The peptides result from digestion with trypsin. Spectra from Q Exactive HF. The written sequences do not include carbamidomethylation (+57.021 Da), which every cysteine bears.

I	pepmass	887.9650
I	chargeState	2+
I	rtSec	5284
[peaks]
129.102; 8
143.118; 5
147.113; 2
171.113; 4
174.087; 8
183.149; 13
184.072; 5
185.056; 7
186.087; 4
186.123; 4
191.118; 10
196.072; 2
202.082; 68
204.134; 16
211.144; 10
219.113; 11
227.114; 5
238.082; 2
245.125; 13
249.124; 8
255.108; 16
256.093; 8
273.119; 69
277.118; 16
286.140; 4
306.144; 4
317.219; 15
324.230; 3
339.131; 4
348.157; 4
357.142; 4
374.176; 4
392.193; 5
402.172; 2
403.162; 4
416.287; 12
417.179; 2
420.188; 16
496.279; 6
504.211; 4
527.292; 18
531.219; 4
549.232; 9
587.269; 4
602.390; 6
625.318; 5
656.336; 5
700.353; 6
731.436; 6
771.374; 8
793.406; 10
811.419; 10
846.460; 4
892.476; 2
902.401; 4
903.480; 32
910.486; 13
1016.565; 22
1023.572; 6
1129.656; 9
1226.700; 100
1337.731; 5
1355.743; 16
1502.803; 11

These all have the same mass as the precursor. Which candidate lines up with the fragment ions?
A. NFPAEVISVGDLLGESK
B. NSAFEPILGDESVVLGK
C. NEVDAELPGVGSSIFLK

The answer is B.

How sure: 99%
Explained peaks: 147.11 [y1 +K], 204.13 [y2 +G], 317.22 [y3 +L], 416.29 [y4 +V], 602.39 [y6 +SV], 731.44 [y7 +E], 846.46 [y8 +D], 903.48 [y9 +G], 1016.57 [y10 +L], 1129.66 [y11 +I], 1226.70 [y12 +P], 1355.74 [y13 +E], 1502.80 [y14 +F], 202.08 [b2 +NS], 273.12 [b3 +A], 420.19 [b4 +F], 549.23 [b5 +E], 129.10 [y1-H2O], 186.12 [y2-H2O], 1337.73 [y13-H2O], 184.07 [b2-H2O], 185.06 [b2-NH3], 255.11 [b3-H2O], 256.09 [b3-NH3], 403.16 [b4-NH3], 531.22 [b5-H2O], 174.09 [a2], 245.13 [a3], 392.19 [a4], 143.12 [LG-CO internal], 171.11 [LG internal], 183.15 [PI-CO internal], 191.12 [AF-CO internal], 211.14 [PI internal], 219.11 [AF internal], 249.12 [FE-CO internal], 277.12 [FE internal], 286.14 [LGD internal], 306.14 [SAF internal], 324.23 [PIL internal], 348.16 [AFE internal], 496.28 [PILGD internal], 625.32 [PILGDE internal]